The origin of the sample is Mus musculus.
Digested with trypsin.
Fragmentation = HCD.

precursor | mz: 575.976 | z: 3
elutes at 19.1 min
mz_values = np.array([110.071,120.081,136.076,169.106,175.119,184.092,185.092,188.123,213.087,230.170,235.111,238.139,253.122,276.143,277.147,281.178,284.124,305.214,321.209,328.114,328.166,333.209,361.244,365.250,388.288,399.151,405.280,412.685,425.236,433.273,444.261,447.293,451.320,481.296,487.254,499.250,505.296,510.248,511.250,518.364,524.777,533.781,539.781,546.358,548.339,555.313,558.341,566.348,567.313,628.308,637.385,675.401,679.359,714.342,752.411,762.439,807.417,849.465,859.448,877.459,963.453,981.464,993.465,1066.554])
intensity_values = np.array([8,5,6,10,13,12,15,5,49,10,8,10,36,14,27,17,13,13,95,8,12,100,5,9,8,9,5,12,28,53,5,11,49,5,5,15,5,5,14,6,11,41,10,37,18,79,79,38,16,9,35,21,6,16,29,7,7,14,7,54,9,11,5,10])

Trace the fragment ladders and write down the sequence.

The precursor has m/z 575.976 and charge 3+, which gives a neutral mass of 1724.906 Da.

For the y series, read from the C-terminus and start from water plus a proton (19.018):
y1 451.320: +432.302 = K(+304.21)
y2 566.348: +115.028 = D
y3 637.385: +71.037 = A
y4 752.411: +115.026 = D
y5 849.465: +97.054 = P
MH+ exceeds the last y ion by 876.45, corresponding to a gap that this step does not resolve

We read the b series from the N-terminus, starting from a proton (1.007):
b1 433.273: +432.266 = Q with the terminal +304.21
b2 546.358: +113.085 = L/I
b3 675.401: +129.043 = E
b4 762.439: +87.038 = S
b5 877.459: +115.020 = D

Calculated mass 1724.908 Da; matched peptide [TMTpro]-QIESDPDADK[TMTpro]. The ladders do not distinguish L from I.

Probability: 0.99
Annotation:
m/z 284.124: int PDA
m/z 305.214: intact tag
m/z 328.114: int DPD
m/z 399.151: int DPDA
m/z 405.280: a1
m/z 425.236: y5(2+)
m/z 433.273: b1
m/z 451.320: y1
m/z 518.364: a2
m/z 546.358: b2
m/z 548.339: y2-H2O
m/z 566.348: y2
m/z 637.385: y3
m/z 675.401: b3
m/z 752.411: y4
m/z 762.439: b4
m/z 849.465: y5
m/z 859.448: b5-H2O
m/z 877.459: b5